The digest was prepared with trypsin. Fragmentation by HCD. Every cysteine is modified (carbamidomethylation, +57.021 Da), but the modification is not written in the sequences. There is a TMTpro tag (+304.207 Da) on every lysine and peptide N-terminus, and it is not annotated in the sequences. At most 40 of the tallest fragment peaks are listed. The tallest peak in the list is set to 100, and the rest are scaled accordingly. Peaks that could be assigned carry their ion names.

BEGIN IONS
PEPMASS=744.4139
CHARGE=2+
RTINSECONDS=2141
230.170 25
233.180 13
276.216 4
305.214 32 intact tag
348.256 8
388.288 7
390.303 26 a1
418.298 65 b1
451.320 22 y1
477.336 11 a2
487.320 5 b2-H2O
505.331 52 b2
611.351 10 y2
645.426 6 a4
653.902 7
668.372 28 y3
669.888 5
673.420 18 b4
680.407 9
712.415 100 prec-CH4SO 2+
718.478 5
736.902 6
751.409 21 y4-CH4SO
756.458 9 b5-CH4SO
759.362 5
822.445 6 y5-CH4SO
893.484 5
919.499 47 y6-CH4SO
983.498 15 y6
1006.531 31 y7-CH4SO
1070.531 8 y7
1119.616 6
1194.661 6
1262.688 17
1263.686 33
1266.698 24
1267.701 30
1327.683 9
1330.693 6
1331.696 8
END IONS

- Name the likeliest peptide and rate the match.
  LSPAM[Oxidation]GCK, almost certain, 99%